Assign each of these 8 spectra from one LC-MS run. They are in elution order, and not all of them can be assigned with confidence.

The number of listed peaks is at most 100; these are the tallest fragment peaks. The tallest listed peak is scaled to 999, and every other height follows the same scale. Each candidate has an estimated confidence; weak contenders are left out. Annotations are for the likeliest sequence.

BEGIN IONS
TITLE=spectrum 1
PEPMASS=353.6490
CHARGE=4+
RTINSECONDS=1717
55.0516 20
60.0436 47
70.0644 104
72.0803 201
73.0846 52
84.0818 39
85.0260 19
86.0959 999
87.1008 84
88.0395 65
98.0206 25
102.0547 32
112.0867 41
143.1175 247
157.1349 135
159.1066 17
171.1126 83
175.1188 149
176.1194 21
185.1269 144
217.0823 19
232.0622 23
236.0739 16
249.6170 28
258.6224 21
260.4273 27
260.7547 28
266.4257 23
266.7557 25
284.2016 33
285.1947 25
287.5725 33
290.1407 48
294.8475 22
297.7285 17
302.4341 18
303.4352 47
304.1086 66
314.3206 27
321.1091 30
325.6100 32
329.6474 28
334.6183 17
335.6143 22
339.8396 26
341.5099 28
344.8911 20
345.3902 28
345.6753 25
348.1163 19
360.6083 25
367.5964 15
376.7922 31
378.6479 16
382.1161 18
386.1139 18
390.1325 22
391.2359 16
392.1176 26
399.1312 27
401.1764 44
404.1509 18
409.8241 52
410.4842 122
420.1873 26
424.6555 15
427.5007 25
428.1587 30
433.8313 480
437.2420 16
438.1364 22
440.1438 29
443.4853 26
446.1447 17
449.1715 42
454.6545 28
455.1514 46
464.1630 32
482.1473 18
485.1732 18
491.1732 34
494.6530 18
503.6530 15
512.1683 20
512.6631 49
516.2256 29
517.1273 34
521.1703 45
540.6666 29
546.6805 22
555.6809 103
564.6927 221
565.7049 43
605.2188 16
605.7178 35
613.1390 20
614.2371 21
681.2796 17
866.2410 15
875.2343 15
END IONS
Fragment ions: y1 +R 175.12, y2 +D 290.14, y4 2+ +PE 258.62, y8 2+ 521.17, y9 2+ +S 564.69, y10 2+ +V 614.24, b2 +LA 185.13, b3 +V 284.20, y3-H2O 401.18, y4-H2O 2+ 249.62, y7-H2O 2+ 454.65, y7-NH3 2+ 455.15, y8-H2O 2+ 512.17, y8-NH3 2+ 512.66, y9-H2O 2+ 555.68, y10-H2O 2+ 605.22, y10-NH3 2+ 605.72, a2 157.13, internal-AV-CO 143.12, internal-AV 171.11, S immonium 60.04, P immonium 70.06, V immonium 72.08, L/I immonium 86.10, D immonium 88.04, E immonium 102.05, R-NH3 immonium 112.09, L/I immonium isotope 87.10
Proposed sequence: LAVSDEENPEDR and a potassium ion in place of a proton (+37.956 Da), position not fixed by the fragments
Posterior probability: 90%
From protein: succinate dehydrogenase (sdhA, I3R8D5)
Neutral mass: 1410.567 Da

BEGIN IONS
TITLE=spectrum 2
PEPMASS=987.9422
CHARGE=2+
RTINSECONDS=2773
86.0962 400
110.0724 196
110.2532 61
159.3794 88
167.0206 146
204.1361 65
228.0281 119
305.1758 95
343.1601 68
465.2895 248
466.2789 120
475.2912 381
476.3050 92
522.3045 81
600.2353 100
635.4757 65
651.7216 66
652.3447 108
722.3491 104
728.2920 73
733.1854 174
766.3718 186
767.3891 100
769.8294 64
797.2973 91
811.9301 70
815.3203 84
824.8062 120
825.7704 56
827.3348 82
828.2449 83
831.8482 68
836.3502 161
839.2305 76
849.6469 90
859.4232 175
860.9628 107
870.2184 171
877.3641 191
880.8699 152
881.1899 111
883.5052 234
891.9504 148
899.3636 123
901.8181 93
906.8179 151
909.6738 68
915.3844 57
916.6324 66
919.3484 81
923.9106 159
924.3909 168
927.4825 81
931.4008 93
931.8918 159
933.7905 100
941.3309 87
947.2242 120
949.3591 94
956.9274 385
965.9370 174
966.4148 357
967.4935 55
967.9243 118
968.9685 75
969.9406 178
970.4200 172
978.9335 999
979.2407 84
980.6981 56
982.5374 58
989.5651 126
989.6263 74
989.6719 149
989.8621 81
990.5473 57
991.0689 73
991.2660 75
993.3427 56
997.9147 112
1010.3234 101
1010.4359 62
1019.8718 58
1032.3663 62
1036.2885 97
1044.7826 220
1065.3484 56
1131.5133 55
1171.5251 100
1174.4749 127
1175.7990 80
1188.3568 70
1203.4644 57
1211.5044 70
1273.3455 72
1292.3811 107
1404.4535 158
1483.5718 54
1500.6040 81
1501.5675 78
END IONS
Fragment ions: y2 +GK 204.14, y5 +GIT 475.29, y9 927.48, y16 2+ 880.87, b4 465.29, b5 +G 522.30, b7 +ED 766.37, b8 +D(ca) 919.35, b13 1500.60, y15-H2O 2+ 815.32, b16-H2O 2+ 877.36, precursor-H2O 2+ 978.93, L/I immonium 86.10, H immonium 110.07
Proposed sequence: TLIHGEDDEHSLDGITGK and a calcium ion in place of two protons (+37.947 Da), position not fixed by the fragments
Posterior probability: 40%
Neutral mass: 1973.870 Da

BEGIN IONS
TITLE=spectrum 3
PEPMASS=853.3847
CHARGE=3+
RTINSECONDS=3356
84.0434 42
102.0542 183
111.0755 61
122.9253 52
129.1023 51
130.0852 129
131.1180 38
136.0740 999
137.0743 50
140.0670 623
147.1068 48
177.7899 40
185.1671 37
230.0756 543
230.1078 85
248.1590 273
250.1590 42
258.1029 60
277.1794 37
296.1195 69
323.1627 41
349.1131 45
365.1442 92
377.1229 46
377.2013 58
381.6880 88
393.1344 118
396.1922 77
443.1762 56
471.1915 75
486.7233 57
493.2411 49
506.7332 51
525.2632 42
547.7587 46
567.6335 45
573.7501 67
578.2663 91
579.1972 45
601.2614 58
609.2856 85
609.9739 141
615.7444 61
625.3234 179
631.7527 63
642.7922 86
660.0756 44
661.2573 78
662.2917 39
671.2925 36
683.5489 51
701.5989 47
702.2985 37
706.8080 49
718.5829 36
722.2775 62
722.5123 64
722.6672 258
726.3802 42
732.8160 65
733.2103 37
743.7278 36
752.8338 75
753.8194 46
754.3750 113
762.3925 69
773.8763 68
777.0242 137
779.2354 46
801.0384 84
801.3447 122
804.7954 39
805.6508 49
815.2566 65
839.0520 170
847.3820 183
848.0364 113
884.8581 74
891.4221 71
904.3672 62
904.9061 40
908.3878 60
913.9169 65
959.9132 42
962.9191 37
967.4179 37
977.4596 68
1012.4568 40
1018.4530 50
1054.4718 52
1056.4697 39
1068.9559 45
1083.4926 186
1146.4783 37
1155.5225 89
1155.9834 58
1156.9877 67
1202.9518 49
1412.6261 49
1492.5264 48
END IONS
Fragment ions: y2 +TK 248.16, y3 +E 377.20, y5 +TF 625.32, y6 +H 762.39, y6 2+ 381.69, y7 +E 891.42, y8 +Y 1054.47, y9 +T 1155.52, y9 2+ 578.27, y10 2+ +E 642.79, y11 2+ +G 671.29, y12 +A 1412.63, y12 2+ 706.81, y17 2+ 977.46, y19 2+ +PD 1083.49, y19 3+ 722.67, y20 3+ +Y 777.02, b2 +(carb)-DA 230.08, b3 +Y 393.13, b8 904.37, b10 +LE 1146.48, b10 2+ 573.75, b11 2+ +A 609.29, b13 2+ +GE 702.30, b14 2+ +T 752.83, b17 2+ +YEH 967.42, b20 2+ +TFE 1155.98, y1-H2O 129.10, y1-NH3 130.09, y11-H2O 2+ 662.29, y16-NH3 2+ 904.91, a3 365.14, precursor-H2O 3+ 847.38, E-H2O immonium 84.04, E immonium 102.05, Y immonium 136.07
Proposed sequence: (carb)-DAYPDKGNLEAGETYEHTFETK
Posterior probability: 70%
Neutral mass: 2557.132 Da

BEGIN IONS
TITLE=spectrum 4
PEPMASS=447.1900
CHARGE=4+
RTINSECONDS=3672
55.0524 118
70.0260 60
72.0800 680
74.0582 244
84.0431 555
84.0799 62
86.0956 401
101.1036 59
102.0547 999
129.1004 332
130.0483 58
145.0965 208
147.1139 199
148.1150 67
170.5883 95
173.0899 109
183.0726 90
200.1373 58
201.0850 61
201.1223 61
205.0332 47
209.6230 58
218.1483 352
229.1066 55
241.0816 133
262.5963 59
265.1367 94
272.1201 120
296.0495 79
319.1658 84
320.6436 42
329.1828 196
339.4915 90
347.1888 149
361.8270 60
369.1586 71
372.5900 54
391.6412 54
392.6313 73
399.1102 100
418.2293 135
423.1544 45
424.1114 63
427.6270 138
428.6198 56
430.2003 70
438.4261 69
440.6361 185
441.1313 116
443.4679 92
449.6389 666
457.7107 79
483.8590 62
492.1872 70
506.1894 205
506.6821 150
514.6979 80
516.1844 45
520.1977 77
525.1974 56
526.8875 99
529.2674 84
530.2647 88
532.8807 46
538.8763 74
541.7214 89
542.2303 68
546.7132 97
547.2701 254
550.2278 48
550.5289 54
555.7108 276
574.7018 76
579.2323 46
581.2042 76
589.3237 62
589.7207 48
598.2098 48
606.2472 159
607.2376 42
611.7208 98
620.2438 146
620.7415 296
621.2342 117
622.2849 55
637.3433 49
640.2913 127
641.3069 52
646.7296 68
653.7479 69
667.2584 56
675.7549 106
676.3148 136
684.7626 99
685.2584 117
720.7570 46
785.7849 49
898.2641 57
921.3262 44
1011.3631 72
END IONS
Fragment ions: y1 +K 147.11, y2 +A 218.15, y3 +E 347.19, y4 +A 418.23, y5 +E 547.27, y6 +E 676.31, b2 +TA 173.09, b4 +EQ 430.20, b8 898.26, b9 +I 1011.36, y1-H2O 129.10, y2-H2O 200.14, y2-NH3 201.12, y3-H2O 329.18, y5-H2O 529.27, y5-H2O 2+ 265.14, a2 145.10, V immonium 72.08, E-H2O immonium 84.04, K-NH3 immonium 84.08, L/I immonium 86.10, E immonium 102.05
Proposed sequence: TAEQEADDIVEEAEAK plus a calcium ion in place of two protons (+37.947 Da), site not determined
Posterior probability: 90%
From protein: ATP synthase subunit H (atpH, I3R1C5)
Neutral mass: 1784.731 Da

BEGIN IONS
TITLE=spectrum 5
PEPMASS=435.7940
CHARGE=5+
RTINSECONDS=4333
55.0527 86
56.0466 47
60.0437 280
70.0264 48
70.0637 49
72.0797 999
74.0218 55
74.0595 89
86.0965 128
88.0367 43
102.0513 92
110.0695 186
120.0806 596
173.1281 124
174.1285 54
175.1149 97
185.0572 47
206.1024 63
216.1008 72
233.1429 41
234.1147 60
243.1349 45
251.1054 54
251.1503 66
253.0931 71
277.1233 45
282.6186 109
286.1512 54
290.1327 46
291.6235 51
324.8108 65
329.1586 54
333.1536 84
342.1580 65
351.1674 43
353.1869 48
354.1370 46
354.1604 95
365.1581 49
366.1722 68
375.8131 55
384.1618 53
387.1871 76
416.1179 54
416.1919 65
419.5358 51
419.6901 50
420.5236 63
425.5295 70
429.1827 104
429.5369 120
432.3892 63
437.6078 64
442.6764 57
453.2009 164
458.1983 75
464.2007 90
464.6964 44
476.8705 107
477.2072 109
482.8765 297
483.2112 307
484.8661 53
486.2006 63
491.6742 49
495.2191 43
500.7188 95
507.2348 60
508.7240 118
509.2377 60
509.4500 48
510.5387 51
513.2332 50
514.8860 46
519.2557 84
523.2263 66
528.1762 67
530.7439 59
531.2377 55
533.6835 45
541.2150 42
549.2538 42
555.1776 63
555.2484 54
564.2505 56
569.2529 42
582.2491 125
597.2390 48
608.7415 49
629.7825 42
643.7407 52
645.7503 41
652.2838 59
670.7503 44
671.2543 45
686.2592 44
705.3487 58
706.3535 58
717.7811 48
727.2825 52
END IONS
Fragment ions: none made
Proposed sequence: no confident match
Neutral mass: 2173.934 Da

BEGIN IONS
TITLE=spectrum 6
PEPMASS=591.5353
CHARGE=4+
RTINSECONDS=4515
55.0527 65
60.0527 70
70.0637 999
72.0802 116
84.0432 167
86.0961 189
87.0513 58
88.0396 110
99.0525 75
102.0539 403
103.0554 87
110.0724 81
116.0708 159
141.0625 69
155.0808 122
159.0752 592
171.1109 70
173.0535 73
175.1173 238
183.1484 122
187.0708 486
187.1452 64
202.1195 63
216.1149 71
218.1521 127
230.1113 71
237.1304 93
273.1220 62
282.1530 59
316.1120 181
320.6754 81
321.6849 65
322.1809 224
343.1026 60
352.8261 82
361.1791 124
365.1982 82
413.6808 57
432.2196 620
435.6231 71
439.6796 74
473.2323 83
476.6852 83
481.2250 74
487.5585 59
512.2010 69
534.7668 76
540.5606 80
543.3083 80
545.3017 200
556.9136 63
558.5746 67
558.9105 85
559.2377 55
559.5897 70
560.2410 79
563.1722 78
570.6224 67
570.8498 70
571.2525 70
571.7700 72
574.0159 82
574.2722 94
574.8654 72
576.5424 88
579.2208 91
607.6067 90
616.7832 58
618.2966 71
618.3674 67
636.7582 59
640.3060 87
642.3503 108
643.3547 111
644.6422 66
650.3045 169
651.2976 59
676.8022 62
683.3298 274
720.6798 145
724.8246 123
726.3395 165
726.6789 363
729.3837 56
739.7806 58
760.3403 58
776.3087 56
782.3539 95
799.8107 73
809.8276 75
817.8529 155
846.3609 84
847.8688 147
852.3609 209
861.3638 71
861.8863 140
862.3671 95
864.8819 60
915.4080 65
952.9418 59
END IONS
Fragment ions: y1 +R 175.12, y3 +AD 361.18, y4 +A 432.22, y5 +L 545.30, y6 +P 642.35, y6 2+ 321.68, y7 +S 729.38, y7 2+ 365.20, y12 2+ 616.78, y18 3+ 650.30, y19 3+ +V 683.33, y20 3+ +E 726.34, b2 +DA 187.07, b3 +E 316.11, b14 2+ 760.34, b15 2+ +D 817.85, b16 2+ +S 861.36, y2-NH3 273.12, b16-H2O 2+ 852.36, a1 88.04, a2 159.08, internal-PG 155.08, P immonium 70.06, V immonium 72.08, E-H2O immonium 84.04, L/I immonium 86.10, E immonium 102.05, H immonium 110.07, y20 3+ isotope 726.68
Proposed sequence: DAEVVETIHVPGAYDSPLAADR with a potassium ion in place of a proton (+37.956 Da) (unlocalised)
Posterior probability: 40%
Neutral mass: 2362.112 Da

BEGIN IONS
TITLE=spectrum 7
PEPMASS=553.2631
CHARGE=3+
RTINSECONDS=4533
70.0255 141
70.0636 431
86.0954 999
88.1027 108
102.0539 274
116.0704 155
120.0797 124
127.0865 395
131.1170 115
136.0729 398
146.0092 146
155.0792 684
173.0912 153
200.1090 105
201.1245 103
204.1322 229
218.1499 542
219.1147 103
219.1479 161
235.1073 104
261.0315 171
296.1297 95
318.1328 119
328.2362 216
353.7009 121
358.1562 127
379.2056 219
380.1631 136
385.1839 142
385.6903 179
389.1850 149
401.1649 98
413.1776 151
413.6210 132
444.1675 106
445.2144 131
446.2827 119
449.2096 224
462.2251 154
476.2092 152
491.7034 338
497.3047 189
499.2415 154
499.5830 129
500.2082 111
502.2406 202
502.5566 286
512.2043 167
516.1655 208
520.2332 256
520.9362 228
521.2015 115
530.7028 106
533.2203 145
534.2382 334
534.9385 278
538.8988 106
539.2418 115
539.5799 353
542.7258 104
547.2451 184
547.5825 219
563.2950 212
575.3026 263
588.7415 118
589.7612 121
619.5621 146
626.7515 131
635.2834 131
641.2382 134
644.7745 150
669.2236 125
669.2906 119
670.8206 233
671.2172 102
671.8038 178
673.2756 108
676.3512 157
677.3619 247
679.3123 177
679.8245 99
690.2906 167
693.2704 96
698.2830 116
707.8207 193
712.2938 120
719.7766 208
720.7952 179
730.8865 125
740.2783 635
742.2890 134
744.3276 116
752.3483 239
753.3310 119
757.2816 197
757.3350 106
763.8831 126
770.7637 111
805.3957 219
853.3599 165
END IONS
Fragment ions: y2 +AK 218.15, y4 +ED 462.23, y5 +L 575.30, y6 +T 676.35, y7 +E 805.40, y11 2+ 635.28, y12 2+ +A 670.82, y13 2+ +Y 752.35, b2 +GP 155.08, b4 +YA 389.19, b7 +E(na)EA 740.28, b8 +I 853.36, y2-NH3 201.12, a2 127.09, a7 712.29, precursor-H2O 3+ 547.25, precursor-NH3 3+ 547.58, P immonium 70.06, L/I immonium 86.10, E immonium 102.05, Y immonium 136.07
Proposed sequence: GPYAEEAIETLEDAK with a sodium ion in place of a proton (+21.982 Da) (unlocalised)
Posterior probability: 90%
From protein: HEAT repeat domain-containing protein (HFX_1018, I3R3C6)
Neutral mass: 1656.767 Da

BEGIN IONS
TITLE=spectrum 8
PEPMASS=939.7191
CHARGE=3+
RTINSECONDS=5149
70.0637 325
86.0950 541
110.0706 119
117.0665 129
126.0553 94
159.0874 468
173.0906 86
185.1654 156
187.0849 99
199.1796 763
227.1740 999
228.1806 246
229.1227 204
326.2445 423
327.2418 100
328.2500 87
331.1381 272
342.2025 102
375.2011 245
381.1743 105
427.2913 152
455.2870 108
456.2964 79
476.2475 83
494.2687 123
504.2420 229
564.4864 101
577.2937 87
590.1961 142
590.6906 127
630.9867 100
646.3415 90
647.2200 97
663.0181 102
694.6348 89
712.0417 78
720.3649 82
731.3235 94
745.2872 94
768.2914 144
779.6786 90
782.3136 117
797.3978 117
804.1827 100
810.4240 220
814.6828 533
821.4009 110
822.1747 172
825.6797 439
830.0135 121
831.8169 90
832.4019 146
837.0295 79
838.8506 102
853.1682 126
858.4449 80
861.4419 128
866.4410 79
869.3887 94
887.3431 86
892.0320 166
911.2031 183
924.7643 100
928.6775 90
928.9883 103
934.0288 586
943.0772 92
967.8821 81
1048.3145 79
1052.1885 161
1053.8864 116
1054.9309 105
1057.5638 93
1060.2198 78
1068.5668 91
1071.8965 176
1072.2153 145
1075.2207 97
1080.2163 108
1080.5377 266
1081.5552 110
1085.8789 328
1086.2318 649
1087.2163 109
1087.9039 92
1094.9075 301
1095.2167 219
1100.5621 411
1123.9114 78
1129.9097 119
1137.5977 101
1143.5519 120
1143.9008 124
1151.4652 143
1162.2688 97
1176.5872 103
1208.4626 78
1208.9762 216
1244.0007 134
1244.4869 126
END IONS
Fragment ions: none made
Proposed sequence: unidentified
Neutral mass: 2816.135 Da

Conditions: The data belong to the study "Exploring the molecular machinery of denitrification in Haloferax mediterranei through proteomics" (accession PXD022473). The sample material stems from Haloferax mediterranei ATCC 33500. The study characterises the membrane proteome of the haloarchaeon Haloferax mediterranei grown anaerobically with nitrate (denitrifying conditions). Membranes were solubilised with Triton X-100 into micelles, which were enriched for denitrification enzymes by two anion-exchange chromatography steps, and the crude extract and eluates were analysed by LC-MS/MS. Sample details: strain: R-4 (ATCC 33500); material: membrane fraction (detergent micelles); genotype: wild type; treatment: anaerobic with 50 mM nitrate (denitrifying); time: 6 days anaerobic incubation; medium: 20% salt water with 0.5% yeast extract; extract: Triton X-100 solubilised membrane proteins; method: reversed-phase peptide LC, positive ESI QTOF, Auto MS/MS. Enzymatic digestion was performed using trypsin. Spectra were acquired by CID fragmentation.